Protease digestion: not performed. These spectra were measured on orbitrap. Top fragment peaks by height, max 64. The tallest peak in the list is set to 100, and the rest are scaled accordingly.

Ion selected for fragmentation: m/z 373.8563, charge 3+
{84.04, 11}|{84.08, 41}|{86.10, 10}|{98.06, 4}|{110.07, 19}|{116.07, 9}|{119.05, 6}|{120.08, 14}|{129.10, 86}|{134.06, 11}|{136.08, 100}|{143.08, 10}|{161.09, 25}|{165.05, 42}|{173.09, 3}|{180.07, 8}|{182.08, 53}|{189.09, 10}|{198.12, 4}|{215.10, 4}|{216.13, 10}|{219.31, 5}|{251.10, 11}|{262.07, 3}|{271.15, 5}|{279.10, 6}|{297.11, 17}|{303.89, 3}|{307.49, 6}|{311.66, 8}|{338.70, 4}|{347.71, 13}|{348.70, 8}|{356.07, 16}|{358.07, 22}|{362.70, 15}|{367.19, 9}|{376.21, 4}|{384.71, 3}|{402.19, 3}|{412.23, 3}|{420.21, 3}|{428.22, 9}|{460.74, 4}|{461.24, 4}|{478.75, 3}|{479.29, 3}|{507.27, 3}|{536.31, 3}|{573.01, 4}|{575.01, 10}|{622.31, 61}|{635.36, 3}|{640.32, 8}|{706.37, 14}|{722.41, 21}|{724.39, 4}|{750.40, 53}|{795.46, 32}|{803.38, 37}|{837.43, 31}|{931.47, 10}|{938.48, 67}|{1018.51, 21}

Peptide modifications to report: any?
Modifications to report: none.

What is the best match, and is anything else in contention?
TSKGGRHVDY
Estimated probability: 99%

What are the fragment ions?
84.08: imm K-NH3, 110.07: imm H, 136.08: imm Y, 161.09: a2, 182.08: y1, 189.09: b2, 271.15: internal GGR, 279.10: y2-H2O, 297.11: y2, 362.70: b7(2+), 402.19: y7(2+), 412.23: b8(2+), 460.74: b9-H2O(2+), 706.37: b7-H2O, 724.39: b7, 803.38: y7, 931.47: y8, 938.48: b9, 1018.51: y9

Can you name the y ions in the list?
y1, y2, y7, y8 and y9.

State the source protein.
DNA topoisomerase 2-alpha (TOP2A, P11388), residues 319 to 328.

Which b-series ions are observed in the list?
b2, b7, b8 and b9.

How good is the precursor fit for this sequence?
Calculated m/z: 373.8562; error: +0.2 ppm.